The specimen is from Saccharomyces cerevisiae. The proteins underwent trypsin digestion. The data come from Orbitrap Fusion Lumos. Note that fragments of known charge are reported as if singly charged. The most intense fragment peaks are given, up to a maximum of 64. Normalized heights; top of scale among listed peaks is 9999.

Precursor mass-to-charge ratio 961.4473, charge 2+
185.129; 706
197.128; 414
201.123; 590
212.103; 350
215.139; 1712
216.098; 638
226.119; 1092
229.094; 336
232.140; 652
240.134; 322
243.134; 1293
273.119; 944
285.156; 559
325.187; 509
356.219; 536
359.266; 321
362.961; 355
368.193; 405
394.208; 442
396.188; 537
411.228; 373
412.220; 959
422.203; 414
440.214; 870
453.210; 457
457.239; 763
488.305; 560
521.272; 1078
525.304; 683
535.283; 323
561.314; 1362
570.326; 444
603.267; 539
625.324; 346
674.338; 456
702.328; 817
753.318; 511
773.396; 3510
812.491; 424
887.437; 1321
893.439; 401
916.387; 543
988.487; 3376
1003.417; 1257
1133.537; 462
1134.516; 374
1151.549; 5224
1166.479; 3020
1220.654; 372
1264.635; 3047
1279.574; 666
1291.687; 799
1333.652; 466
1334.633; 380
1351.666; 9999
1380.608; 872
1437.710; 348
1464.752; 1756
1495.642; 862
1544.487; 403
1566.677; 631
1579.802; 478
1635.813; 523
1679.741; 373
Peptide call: EIIADTIYSYSSTMDGR - 98%
Modified residues: none; Elemental formula: C82H128N20O31S; Error: +1.3 ppm; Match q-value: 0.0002
Peak assignments: 215.139 (a2); 232.140 (y2); 243.134 (b2); 356.219 (b3); 625.324 (b6-H2O); 753.318 (y7); 916.387 (y8); 988.487 (b9-H2O); 1003.417 (y9); 1151.549 (b10-H2O); 1166.479 (y10); 1279.574 (y11); 1380.608 (y12); 1495.642 (y13); 1566.677 (y14); 1679.741 (y15)